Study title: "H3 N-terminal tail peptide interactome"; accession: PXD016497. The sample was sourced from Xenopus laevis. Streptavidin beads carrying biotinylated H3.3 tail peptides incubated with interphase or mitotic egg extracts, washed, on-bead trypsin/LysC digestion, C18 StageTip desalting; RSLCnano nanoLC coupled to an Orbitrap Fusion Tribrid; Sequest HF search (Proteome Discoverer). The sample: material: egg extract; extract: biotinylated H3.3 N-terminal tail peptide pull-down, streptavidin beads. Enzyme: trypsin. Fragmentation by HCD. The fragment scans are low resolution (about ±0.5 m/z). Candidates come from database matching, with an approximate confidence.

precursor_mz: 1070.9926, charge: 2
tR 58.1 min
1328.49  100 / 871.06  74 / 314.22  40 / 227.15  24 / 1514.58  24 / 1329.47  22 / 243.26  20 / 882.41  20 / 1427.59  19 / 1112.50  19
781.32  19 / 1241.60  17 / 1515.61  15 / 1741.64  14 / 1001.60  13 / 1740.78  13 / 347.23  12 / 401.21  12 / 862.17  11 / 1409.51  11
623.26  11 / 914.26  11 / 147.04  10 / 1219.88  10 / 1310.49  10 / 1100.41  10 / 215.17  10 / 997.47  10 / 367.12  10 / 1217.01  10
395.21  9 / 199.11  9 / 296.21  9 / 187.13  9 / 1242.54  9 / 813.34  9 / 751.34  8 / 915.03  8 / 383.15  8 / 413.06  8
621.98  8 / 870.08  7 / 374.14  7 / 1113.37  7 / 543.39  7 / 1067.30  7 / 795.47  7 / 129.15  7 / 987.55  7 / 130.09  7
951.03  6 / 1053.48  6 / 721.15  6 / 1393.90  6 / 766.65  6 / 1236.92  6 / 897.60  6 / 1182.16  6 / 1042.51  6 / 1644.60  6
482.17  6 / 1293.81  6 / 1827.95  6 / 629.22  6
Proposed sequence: LEASPESVSEDDTGTFESLK (very strong)
PTMs: none | Monoisotopic mass: 2139.9696 Da | Precursor error: +0.5 ppm | Intensity explained: 67% | Cleavages seen: 12 of 19 | From protein: Biotin--protein ligase (hlcs.L, A0A1L8HCG6) | Protein's organism: Xenopus laevis | Residues the ladder does not order: L1-A3, P5-E6, D12-T13, G14-T15, F16-E17, S18-L19
Labelled peaks:
- 129.15: y1-H2O
- 147.04: y1
- 215.17: a2
- 243.26: b2 or y2-NH3
- 296.21: b3-H2O
- 314.22: b3
- 347.23: y3
- 383.15: b4-H2O
- 401.21: b4
- 623.26: y5
- 781.32: y7
- 795.47: b8-H2O
- 813.34: b8
- 871.06: y16 2+
- 882.41: y8 or b9-H2O
- 914.26: y17 2+
- 997.47: y9
- 1112.50: y10
- 1113.37: y10 M+1
- 1241.60: y11
- 1242.54: y11 M+1
- 1310.49: y12-H2O
- 1328.49: y12
- 1329.47: y12 M+1
- 1427.59: y13
- 1514.58: y14
- 1515.61: y14 M+1
- 1740.78: y16
- 1741.64: y16 M+1
- 1827.95: y17